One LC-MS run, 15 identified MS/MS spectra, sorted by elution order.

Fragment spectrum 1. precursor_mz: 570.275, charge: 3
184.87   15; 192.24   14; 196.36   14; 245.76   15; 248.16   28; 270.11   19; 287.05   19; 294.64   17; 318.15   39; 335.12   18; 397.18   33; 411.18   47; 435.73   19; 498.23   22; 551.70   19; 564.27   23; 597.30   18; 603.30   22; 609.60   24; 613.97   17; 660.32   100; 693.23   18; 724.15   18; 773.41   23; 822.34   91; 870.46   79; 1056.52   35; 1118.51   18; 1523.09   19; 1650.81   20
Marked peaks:
248.16 y2 +TK
603.30 y5 +PEE
660.32 y6 +G
773.41 y7 +L
870.46 y8 +P
435.73 y8++
1056.52 y10 +GE
597.30 y11++ +H
270.11 b3-NH3
498.23 b6-H2O
318.15 b7-H2O++
822.34 b9-NH3
411.18 b9-H2O++
564.27 precursor-H2O+++
First choice: QGTASAHGEPLGPEETK
Est. probability: 90%
Calculated monoisotopic mass: 1707.8064 Da; Protein: Transketolase (tkt, Q8KBB9)

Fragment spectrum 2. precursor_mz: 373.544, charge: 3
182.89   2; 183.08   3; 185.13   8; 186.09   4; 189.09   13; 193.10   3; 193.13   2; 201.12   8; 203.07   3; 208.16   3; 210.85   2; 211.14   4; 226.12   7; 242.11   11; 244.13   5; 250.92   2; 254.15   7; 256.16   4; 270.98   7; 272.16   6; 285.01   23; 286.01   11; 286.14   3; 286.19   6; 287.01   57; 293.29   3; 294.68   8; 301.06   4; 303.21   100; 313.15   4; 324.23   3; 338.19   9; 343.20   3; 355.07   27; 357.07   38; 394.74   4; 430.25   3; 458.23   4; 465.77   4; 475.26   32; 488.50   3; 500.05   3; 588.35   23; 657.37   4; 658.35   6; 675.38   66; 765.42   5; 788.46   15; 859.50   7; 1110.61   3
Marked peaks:
303.21 y2 +KR
475.26 y4 +GD
588.35 y5 +L
294.68 y5++
675.38 y6 +S
338.19 y6++
788.46 y7 +L
394.74 y7++
859.50 y8 +A
430.25 y8++
465.77 y9++ +A
189.09 b2 +ST
286.19 y2-NH3
458.23 y4-NH3
657.37 y6-H2O
658.35 y6-NH3
242.11 b3-H2O
313.15 b4-H2O
185.13 internal AL
201.12 internal LS
244.13 internal DK
254.15 internal ALS-H2O
256.16 internal AAL
272.16 internal ALS
286.14 internal LGD
343.20 internal AALS
First choice: STAALSLGDKR
Est. probability: 99%
Calculated monoisotopic mass: 1117.6091 Da; Protein: Chemotaxis methyl-accepting receptor HlyB-like 4HB MCP domain-containing protein (CT1401, Q8KCL4)

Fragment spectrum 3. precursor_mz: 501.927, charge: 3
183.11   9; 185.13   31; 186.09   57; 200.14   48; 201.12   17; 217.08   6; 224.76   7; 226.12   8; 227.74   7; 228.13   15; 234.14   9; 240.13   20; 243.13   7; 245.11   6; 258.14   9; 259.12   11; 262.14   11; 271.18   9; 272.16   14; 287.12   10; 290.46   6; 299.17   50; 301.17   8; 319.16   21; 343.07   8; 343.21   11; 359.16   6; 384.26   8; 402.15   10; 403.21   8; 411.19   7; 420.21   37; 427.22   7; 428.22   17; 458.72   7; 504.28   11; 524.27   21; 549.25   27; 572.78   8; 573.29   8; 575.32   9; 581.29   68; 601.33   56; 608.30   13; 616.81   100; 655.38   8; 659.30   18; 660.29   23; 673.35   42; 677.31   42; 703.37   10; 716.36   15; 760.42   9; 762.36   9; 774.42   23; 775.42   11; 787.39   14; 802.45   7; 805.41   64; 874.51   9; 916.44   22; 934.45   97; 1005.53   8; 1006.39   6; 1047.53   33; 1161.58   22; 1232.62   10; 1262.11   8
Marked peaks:
262.14 y2 +DK
319.16 y3 +G
420.21 y4 +T
549.25 y5 +E
677.31 y6 +Q
805.41 y7 +K
403.21 y7++
934.45 y8 +E
1047.53 y9 +I
524.27 y9++
1161.58 y10 +N
581.29 y10++
1232.62 y11 +A
616.81 y11++
673.35 y12++ +I
272.16 b3 +SAI
245.11 y2-NH3
659.30 y6-H2O
660.29 y6-NH3
787.39 y7-H2O
916.44 y8-H2O
458.72 y8-H2O++
572.78 y10-NH3++
608.30 y11-NH3++
185.13 internal AI
186.09 internal AN
240.13 internal EK-H2O
243.13 internal IE
258.14 internal EK
359.16 internal QET
428.22 internal ANIE
573.29 y10-NH3++ iso1
First choice: SAIANIEKQETGDK
Est. probability: 99%
Calculated monoisotopic mass: 1502.7577 Da; Protein: Sec translocon accessory complex subunit YajC (CT0065, Q8KGA3)
Likely co-fragmented peptide: NLAQASEIR, 2+, precursor 501.27. Ions: b2 228.13, b3 299.17, y4 504.28, y5 575.32, y6 703.37

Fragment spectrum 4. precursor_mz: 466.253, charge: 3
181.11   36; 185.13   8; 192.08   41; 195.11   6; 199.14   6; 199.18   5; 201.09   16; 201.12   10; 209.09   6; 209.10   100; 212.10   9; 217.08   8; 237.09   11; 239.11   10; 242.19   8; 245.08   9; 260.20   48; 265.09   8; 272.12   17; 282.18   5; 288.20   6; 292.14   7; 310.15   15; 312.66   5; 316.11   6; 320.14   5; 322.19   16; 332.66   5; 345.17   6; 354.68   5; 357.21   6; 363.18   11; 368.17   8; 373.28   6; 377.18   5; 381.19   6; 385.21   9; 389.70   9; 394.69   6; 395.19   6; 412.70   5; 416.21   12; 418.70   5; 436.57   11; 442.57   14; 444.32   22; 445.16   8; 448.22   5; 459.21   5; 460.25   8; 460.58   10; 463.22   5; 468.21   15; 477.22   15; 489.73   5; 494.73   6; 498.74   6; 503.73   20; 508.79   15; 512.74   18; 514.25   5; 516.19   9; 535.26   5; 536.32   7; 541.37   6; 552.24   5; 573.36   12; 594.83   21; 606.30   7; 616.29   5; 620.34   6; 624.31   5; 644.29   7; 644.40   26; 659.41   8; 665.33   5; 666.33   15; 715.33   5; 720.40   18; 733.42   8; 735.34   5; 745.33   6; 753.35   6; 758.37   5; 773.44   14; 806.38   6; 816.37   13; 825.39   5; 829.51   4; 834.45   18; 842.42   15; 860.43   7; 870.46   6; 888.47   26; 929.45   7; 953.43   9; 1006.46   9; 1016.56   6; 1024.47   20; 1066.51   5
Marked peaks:
260.20 y2 +LK
373.28 y3 +I
444.32 y4 +A
573.36 y5 +E
644.40 y6 +A
773.44 y7 +E
888.47 y8 +D
1016.56 y9 +K
508.79 y9++
594.83 y11++ +TA
442.57 y12+++ +H
209.10 b2 +AH
310.15 b3 +T
381.19 b4 +A
624.31 b6 +KD
312.66 b6++
753.35 b7 +E
377.18 b7++
412.70 b8++ +A
953.43 b9 +E
477.22 b9++
1024.47 b10 +A
512.74 b10++
242.19 y2-H2O
870.46 y8-H2O
292.14 b3-H2O
363.18 b4-H2O
606.30 b6-H2O
735.34 b7-H2O
368.17 b7-H2O++
806.38 b8-H2O
468.21 b9-H2O++
1006.46 b10-H2O
503.73 b10-H2O++
181.11 a2
460.25 precursor-H2O+++
185.13 internal AI
201.09 internal EA
217.08 internal DE-CO
239.11 internal HT
245.08 internal DE
272.12 internal AEA
316.11 internal DEA
385.21 internal AEAI
416.21 internal TAKD
445.16 internal DEAE
460.58 precursor-H2O+++ iso1
First choice: AHTAKDEAEAILK
Est. probability: 99%
Calculated monoisotopic mass: 1395.7358 Da; Protein: ATP synthase subunit b (atpF, Q8KGE9)

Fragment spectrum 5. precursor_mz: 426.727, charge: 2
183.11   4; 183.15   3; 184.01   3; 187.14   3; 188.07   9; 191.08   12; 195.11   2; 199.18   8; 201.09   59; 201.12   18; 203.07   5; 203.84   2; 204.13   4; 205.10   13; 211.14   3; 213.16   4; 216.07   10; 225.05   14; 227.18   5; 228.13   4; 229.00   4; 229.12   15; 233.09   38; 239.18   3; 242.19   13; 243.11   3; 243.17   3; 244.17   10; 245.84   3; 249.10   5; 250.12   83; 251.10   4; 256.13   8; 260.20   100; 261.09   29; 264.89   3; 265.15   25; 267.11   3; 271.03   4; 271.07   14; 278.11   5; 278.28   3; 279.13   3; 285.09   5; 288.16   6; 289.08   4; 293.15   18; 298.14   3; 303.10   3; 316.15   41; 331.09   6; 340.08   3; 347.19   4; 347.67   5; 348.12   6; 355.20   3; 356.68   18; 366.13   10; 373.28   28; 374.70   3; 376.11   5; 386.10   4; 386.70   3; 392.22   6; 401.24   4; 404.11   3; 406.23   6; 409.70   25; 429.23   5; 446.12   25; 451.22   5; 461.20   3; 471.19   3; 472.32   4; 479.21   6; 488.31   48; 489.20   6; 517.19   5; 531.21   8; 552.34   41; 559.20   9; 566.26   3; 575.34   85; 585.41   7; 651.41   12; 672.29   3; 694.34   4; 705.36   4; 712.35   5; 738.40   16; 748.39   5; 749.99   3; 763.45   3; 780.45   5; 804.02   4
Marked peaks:
260.20 y2 +LK
373.28 y3 +I
488.31 y4 +D
575.34 y5 +S
738.40 y6 +Y
278.11 b2 +NY
242.19 y2-H2O
243.17 y2-NH3
261.09 b2-NH3
348.12 b3-NH3
250.12 a2
298.14 internal SDI-H2O
316.15 internal SDI
366.13 internal YSD
429.23 internal SDIL
479.21 internal YSDI
First choice: NYSDILK
Est. probability: 99%
Calculated monoisotopic mass: 851.4389 Da; Protein: Phytoene desaturase (CT1386, Q8KCM8)

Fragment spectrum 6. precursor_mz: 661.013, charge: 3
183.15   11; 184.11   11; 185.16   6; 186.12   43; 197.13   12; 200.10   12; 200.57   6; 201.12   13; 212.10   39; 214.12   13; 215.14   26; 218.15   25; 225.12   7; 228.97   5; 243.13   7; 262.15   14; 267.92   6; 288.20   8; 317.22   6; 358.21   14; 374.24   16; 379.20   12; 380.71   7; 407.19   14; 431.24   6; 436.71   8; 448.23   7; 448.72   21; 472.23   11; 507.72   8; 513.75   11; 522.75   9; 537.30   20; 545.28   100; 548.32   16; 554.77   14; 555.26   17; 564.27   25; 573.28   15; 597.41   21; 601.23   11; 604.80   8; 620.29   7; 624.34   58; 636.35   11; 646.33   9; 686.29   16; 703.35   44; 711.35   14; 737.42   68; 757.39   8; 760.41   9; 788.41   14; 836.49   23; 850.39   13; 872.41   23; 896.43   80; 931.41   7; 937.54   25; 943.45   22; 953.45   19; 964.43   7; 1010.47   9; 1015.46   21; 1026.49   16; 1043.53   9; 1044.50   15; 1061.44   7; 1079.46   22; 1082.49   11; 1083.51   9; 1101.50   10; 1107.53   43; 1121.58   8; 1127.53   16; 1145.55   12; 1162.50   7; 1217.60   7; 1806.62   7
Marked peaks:
218.15 y2 +AK
317.22 y3 +V
374.24 y4 +G
537.30 y5 +Y
624.34 y6 +S
737.42 y7 +I
836.49 y8 +V
937.54 y9 +T
757.39 b6
379.20 b6++
872.41 b7 +D
436.71 b7++
943.45 b8 +A
472.23 b8++
1044.50 b9 +T
522.75 b9++
1145.55 b10 +T
573.28 b10++
201.12 y2-NH3
1026.49 b9-H2O
513.75 b9-H2O++
1127.53 b10-H2O
564.27 b10-H2O++
407.19 internal SYGV
First choice: IKDREDDATTVISYGVAK
Est. probability: 99%
Calculated monoisotopic mass: 1980.0164 Da; Protein: Transporter (CT0395, Q8KFD2)
Likely co-fragmented peptide: ELDNM[+15.9949]GTPWSR, 2+, precursor 661.30. Ions: b2 243.13, y2 262.15, y3 448.23, y4 545.28, y5 646.33, y6 703.35, y7 850.39, y8 964.43, y9 1079.46

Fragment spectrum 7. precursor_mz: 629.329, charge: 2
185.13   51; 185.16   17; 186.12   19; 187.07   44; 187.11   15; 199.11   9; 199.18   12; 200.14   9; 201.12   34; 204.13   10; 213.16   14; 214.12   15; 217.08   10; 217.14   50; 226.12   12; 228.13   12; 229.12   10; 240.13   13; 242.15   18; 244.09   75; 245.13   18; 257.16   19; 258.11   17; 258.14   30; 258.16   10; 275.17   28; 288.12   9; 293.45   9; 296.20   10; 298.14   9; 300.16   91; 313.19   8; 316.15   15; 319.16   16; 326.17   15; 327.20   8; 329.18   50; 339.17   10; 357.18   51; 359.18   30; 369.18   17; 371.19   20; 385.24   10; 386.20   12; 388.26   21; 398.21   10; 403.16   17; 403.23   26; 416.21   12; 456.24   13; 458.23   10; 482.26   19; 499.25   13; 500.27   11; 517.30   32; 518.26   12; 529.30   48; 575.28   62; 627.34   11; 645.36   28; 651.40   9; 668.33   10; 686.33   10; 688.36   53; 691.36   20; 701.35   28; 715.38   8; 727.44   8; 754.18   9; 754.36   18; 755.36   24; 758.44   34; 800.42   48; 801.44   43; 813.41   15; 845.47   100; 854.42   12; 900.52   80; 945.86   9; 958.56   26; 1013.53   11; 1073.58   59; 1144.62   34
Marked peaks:
204.13 y2 +GK
319.16 y3 +D
529.30 y5 +PI
701.35 y7 +GD
800.42 y8 +V
1013.53 y10 +NV
245.13 b2 +ML
359.18 b3 +N
186.12 y2-H2O
187.11 y2-NH3
217.14 a2
First choice: MLNVVGDPIDGK
Est. probability: 90%
Calculated monoisotopic mass: 1256.6435 Da; Protein: ATP synthase subunit beta 2 (atpD2, Q8KAC9)
Likely co-fragmented peptide: LADLSIQELQK, 2+, precursor 629.36. Ions: b2 185.13, y2 275.17, b3 300.16, y3 388.26, b5 500.27, y4 517.30, y5 645.36, y6 758.44, y7 845.47, y8 958.56, y9 1073.58, y10 1144.62

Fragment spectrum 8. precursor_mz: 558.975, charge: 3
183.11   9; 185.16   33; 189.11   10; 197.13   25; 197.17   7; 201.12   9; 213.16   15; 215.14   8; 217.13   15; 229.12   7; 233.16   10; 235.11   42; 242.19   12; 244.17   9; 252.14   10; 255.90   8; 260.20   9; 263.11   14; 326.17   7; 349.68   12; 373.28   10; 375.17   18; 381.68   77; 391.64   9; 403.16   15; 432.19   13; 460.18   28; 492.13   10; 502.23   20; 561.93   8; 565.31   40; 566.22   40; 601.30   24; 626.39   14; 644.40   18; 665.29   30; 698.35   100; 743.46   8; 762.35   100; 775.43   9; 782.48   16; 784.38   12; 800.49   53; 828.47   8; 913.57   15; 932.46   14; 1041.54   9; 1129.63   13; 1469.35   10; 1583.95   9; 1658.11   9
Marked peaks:
566.22 y4
665.29 y5 +V
762.35 y6 +P
381.68 y6++
932.46 y8 +GL
242.19 b2 +KI
644.40 b6
800.49 b8 +VG
913.57 b9 +L
502.23 y4-CH4SO
698.35 y6-CH4SO
349.68 y6-CH4SO++
601.30 y11-H2O++
626.39 b6-H2O
782.48 b8-H2O
183.11 internal IS-H2O
197.13 internal PV
201.12 internal IS
215.14 internal IT
229.12 internal VE
326.17 internal PVE
First choice: KITISTVGLPVEM[+15.9949]DR
Est. probability: 99%
Calculated monoisotopic mass: 1673.9022 Da; Protein: Probable dual-specificity RNA methyltransferase RlmN (rlmN, Q8KD71)

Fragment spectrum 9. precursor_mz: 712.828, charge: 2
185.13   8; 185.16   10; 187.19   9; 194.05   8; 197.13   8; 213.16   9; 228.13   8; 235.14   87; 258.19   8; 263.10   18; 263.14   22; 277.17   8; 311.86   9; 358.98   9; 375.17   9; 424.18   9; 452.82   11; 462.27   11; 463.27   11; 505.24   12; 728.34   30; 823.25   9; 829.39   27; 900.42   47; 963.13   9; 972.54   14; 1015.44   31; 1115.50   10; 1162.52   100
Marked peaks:
728.34 y6
829.39 y7 +T
900.42 y8 +A
1015.44 y9 +D
1162.52 y10 +F
263.14 b2 +YV
235.14 a2
263.10 internal FD
First choice: YVFDATGYGFER
Est. probability: 90%
Calculated monoisotopic mass: 1423.6408 Da; Protein: Membrane protein, putative (CT0740, Q8KEE9)

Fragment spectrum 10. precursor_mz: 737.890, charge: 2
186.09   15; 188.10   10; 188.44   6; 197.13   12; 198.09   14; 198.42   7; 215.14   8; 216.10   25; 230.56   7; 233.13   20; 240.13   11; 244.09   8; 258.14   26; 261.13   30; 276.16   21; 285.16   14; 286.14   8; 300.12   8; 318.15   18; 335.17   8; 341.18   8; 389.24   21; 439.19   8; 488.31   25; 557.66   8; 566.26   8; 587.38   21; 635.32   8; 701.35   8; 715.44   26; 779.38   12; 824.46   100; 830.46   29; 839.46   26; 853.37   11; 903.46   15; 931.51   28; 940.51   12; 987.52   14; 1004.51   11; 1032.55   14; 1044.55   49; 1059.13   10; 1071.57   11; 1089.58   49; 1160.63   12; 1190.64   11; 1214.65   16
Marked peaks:
824.46 y8
987.52 y9 +Y
1044.55 y10 +G
1214.65 y12 +GL
261.13 b2 +M[+15.9949]L
318.15 b3 +G
197.13 b2-CH4SO
233.13 a2
First choice: M[+15.9949]LGLGYPAGPVIDR
Est. probability: 90%
Calculated monoisotopic mass: 1473.7650 Da; Protein: tRNA N6-adenosine threonylcarbamoyltransferase (tsaD, Q8KGA4)

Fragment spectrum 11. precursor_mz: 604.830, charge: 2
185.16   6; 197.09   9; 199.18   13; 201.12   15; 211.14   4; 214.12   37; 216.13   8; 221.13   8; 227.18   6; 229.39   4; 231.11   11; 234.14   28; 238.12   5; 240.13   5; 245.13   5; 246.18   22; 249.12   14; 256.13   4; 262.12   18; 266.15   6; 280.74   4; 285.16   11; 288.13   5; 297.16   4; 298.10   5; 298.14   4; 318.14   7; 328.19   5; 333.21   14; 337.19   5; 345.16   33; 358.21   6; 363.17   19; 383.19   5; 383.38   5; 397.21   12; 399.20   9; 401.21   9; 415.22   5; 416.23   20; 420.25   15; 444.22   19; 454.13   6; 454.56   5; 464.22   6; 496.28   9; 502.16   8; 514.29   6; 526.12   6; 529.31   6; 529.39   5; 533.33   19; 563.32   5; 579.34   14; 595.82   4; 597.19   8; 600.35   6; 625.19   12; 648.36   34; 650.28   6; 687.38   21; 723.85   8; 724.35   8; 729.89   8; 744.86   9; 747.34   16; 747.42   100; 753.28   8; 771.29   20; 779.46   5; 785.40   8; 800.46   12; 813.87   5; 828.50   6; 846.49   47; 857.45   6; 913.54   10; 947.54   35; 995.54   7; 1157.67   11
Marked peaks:
234.14 y2 +SK
333.21 y3 +V
420.25 y4 +S
533.33 y5 +L
648.36 y6 +D
747.42 y7 +V
846.49 y8 +V
947.54 y9 +T
262.12 b3 +GGF
363.17 b4 +T
216.13 y2-H2O
345.16 b4-H2O
444.22 b5-H2O
595.82 precursor-H2O++
201.12 internal TV
221.13 internal FT-CO
231.11 internal FT-H2O
249.12 internal FT
328.19 internal VDL
415.22 internal TVVD
First choice: GGFTVVDLSVSK
Est. probability: 99%
Calculated monoisotopic mass: 1207.6449 Da; Protein: TonB-dependent receptor-related protein (CT0935, Q8KDV9)
Likely co-fragmented peptide: LLQGDEPFLLSAKPER, 3+, precursor 605.00. Ions: b2 227.18, y3 401.21, y4 529.31, y5 600.35, y6 687.38, y7 800.46, y8 913.54, y10 1157.67

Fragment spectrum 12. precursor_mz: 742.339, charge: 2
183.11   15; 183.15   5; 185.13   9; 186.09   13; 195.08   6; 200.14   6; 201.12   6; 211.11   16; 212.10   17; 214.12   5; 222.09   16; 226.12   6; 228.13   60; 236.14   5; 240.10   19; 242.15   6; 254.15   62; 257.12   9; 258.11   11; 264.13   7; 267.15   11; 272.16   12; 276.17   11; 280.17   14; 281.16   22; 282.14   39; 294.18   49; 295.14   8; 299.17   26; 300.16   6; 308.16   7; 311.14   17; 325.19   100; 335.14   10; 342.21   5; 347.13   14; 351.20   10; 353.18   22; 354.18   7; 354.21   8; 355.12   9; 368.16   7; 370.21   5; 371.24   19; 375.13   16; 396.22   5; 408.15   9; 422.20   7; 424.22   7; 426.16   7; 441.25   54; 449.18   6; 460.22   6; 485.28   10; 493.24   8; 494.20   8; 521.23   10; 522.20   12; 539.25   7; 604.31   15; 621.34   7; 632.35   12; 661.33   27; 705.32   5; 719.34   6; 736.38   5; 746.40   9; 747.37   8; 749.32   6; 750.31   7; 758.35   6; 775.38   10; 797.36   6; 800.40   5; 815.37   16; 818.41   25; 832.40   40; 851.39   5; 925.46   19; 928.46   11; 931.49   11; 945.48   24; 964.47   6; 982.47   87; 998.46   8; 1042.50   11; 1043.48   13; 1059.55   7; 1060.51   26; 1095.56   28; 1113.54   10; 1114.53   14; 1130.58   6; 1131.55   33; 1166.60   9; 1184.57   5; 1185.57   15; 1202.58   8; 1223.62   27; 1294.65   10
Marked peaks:
621.34 y5
736.38 y6 +D
851.39 y7 +D
998.46 y8 +F
604.31 y5-NH3
719.34 y6-NH3
355.12 b3-H2O
First choice: EENLFDDAEFVR
Est. probability: 90%
Calculated monoisotopic mass: 1482.6627 Da; Protein: UDP-glucose 4-epimerase (galE, Q8KGE4)

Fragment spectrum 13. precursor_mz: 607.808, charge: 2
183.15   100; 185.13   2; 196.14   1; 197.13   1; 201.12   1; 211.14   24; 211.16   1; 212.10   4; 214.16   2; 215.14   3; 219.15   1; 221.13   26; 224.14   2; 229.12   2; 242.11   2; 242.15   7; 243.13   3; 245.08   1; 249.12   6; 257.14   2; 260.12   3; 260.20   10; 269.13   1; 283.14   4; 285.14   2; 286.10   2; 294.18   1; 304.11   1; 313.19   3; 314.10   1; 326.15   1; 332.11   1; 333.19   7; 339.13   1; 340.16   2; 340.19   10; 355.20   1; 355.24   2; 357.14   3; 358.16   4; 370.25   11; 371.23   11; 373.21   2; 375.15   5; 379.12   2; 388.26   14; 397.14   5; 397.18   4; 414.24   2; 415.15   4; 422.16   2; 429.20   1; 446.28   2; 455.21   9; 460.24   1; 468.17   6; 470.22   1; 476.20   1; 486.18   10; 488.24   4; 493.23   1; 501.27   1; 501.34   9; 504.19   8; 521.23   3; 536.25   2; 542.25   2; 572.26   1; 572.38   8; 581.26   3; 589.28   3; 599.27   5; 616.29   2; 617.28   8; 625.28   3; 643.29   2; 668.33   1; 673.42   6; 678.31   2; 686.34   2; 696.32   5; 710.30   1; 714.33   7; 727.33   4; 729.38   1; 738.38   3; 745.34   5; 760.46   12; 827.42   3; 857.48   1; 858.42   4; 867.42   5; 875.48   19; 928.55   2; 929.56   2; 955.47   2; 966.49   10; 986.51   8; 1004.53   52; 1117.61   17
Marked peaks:
333.19 y2 +WK
446.28 y3 +I
738.38 y5 +EY
867.42 y6 +E
966.49 y7 +V
249.12 b2 +TF
221.13 a2
First choice: TFVEEYIWK
Est. probability: 90%
Calculated monoisotopic mass: 1213.6019 Da; Protein: Argininosuccinate synthase (argG, Q8KDE0)

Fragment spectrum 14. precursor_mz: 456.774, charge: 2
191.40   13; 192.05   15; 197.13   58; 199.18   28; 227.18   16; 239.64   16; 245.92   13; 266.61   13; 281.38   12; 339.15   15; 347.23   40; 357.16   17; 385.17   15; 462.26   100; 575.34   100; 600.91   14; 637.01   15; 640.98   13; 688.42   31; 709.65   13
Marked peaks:
347.23 y3 +SIK
462.26 y4 +D
575.34 y5 +L
688.42 y6 +L
197.13 a2
199.18 internal IL-CO
227.18 internal IL
First choice: [-17.0265]-QILLDSIK
Est. probability: 99%
Calculated monoisotopic mass: 911.5328 Da; Protein: inorganic diphosphatase (ppa, Q8KE67)

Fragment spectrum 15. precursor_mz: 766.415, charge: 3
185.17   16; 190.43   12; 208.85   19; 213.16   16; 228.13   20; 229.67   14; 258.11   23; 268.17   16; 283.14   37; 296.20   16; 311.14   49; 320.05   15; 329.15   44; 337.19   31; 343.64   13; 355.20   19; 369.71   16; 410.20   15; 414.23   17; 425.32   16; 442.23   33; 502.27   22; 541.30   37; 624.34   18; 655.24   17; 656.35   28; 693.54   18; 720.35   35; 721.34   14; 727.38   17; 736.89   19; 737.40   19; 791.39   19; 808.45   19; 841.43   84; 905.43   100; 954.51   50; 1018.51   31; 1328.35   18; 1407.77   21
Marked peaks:
502.27 y4
720.35 y6 +AM[+15.9949]
791.39 y7 +A
905.43 y8 +N
1018.51 y9 +I
329.15 b4
442.23 b5 +I
541.30 b6 +V
656.35 y6-CH4SO
841.43 y8-CH4SO
954.51 y9-CH4SO
1407.77 y14-CH4SO
727.38 y14-H2O++
311.14 b4-H2O
808.45 b9-H2O
414.23 a5
258.11 internal AAD
268.17 internal PGL
355.20 internal PGLS
First choice: AAADIVLTAPGLSVINAAM[+15.9949]QQAR
Est. probability: 90%
Calculated monoisotopic mass: 2296.2209 Da; Protein: Proton transporting ATPase, E1-E2 family (CT1683, Q8KBU9)

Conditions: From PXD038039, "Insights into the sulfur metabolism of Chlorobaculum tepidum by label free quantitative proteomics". The sample is from Chlorobaculum tepidum TLS. Proteins were proteolysed with trypsin. Fragmentation was carried out by HCD.